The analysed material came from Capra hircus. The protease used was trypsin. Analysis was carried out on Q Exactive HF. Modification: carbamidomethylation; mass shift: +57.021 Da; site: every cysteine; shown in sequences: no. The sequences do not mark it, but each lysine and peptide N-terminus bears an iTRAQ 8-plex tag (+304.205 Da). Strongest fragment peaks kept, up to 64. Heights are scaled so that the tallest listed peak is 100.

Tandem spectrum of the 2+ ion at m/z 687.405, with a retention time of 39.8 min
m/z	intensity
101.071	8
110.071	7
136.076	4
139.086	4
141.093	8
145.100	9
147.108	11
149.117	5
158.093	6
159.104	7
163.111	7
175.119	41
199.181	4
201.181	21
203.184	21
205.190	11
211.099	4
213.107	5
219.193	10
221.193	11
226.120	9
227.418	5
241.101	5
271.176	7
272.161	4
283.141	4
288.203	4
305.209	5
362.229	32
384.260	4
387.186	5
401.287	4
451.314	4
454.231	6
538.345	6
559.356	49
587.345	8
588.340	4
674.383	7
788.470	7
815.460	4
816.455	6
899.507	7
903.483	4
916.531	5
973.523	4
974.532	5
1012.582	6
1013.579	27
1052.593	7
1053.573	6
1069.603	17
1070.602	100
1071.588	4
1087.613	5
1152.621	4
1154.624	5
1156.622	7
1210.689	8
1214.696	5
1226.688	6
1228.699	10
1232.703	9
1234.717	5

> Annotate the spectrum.
y1 +R = 175.119, y2 +I = 288.203, y3 +L = 401.287, y5 +SA = 559.356, y6 +D = 674.383, y9 +PQL = 1012.582, b1 +G = 362.229, b3 +PQ = 587.345, b5 +LD = 815.460, b7 +SA = 973.523, y1-NH3 = 158.093, y2-NH3 = 271.176, y3-NH3 = 384.260, int. SAL = 272.161, int. LDSA = 387.186, int. PQLD = 454.231, imm(Q) = 101.071

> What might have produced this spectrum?
GPQLDSALIR 0.99

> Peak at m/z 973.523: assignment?
That's b7 at m/z 973.523, in other words the first 7 residues (GPQLDSA), charge 1+.

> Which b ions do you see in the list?
b1, b3, b5 and b7.

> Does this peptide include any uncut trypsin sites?
No.

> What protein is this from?
Protoporphyrinogen oxidase (PPOX, A0A452DW15), residues 208 to 217; the same sequence is also encoded elsewhere (other genes: 1).